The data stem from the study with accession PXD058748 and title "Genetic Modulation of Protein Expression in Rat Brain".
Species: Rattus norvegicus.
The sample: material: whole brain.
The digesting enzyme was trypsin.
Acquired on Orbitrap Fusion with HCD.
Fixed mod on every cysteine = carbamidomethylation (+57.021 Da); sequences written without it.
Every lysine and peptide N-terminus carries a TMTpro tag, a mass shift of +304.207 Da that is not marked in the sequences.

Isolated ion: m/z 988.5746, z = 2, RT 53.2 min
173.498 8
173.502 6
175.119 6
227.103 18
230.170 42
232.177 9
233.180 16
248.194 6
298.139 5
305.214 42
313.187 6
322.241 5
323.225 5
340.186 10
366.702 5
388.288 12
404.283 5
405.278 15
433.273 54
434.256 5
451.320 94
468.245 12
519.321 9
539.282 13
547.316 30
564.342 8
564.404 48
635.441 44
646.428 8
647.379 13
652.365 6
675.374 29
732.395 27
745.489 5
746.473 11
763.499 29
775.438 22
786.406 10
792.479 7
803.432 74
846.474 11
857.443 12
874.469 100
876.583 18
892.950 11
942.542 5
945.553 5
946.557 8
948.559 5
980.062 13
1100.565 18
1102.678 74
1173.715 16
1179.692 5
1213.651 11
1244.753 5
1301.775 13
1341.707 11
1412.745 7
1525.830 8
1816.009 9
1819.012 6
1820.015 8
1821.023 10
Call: QNQGAAPEIQALK
Certainty: 99%
PTMs: only the fixed ones; Chemical formula: C74[13C]14H148N20[15N]4O26; Monoisotopic mass: 1975.1348 Da; Precursor mass error: -0.1 ppm; Share of listed intensity explained: 81%; Bonds covered: 11 of 12; Order not shown by the fragments: P7-E8
Annotation: 227.10 [int(PE)]; 298.14 [int(APE)]; 305.21 [tag ion]; 313.19 [int(IQA)]; 340.19 [int(PEI)]; 405.28 [a1]; 433.27 [b1]; 451.32 [y1]; 468.25 [int(PEIQ)]; 519.32 [a2]; 539.28 [int(PEIQA)]; 547.32 [b2]; 564.40 [y2]; 635.44 [y3]; 647.38 [a3]; 652.37 [int(PEIQAL)]; 675.37 [b3]; 732.40 [b4]; 745.49 [y4-H2O]; 746.47 [y4-NH3]; 763.50 [y4]; 775.44 [a5]; 786.41 [b5-NH3]; 803.43 [b5]; 846.47 [a6]; 857.44 [b6-NH3]; 874.47 [b6]; 876.58 [y5]; 980.06 [p-NH3++]; 1100.57 [b8]; 1102.68 [y7]; 1173.72 [y8]; 1213.65 [b9]; 1244.75 [y9]; 1301.78 [y10]; 1341.71 [b10]; 1412.75 [b11]; 1525.83 [b12]